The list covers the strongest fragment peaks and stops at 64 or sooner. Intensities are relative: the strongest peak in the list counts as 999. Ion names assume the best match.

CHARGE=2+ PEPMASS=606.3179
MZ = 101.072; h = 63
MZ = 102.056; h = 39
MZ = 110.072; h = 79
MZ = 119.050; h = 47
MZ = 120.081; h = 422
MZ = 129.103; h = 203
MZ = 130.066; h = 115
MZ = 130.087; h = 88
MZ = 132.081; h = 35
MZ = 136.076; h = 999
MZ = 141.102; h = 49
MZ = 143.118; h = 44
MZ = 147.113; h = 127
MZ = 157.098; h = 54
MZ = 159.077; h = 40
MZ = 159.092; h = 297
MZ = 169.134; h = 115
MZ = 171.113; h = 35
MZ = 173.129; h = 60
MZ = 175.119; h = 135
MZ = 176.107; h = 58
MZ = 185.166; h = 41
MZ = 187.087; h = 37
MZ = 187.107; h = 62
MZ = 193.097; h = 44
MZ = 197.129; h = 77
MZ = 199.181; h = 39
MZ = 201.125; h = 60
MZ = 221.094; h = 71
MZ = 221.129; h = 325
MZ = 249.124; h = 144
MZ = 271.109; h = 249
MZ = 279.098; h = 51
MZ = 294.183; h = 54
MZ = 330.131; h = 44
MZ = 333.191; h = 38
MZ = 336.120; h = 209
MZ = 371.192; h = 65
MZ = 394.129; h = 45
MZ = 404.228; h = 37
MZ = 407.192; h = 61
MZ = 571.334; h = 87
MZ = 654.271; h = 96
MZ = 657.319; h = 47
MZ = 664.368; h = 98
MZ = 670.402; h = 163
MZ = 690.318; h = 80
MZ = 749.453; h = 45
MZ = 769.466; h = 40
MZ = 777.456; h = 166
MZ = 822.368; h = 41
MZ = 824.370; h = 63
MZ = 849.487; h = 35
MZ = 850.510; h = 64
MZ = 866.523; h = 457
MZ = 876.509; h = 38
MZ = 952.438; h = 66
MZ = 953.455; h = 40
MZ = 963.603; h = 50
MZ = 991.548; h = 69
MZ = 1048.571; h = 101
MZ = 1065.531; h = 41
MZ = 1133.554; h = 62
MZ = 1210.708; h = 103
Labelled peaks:
mz,ion
147.113,y1
294.183,y2
664.368,y5
777.456,y6
876.509,y7
991.548,y8
1048.571,y9
221.094,b2
336.120,b3
1065.531,b9
129.103,y1-H2O
130.087,y1-NH3
193.097,a2
371.192,internal-IEQ
101.072,imm(Q)
102.056,imm(E)
120.081,imm(F)
136.076,imm(Y)
Likeliest peptide: YGDVIEQLFK [confident, 99%]
Mass error: -1.8 ppm
Backbone bonds with an ion: 7 of 9
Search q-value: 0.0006
Species: Trypanosoma brucei
Residues the ladder does not order: E6-L8

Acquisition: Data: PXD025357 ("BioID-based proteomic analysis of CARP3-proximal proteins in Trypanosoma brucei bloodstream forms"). The origin of the sample is Trypanosoma brucei. Sample details: material: cells; time: bloodstream form. For digestion, trypsin was used. The instrument used was Q Exactive. Fragment m/z values are singly charged equivalents where a charge could be assigned, and as recorded otherwise.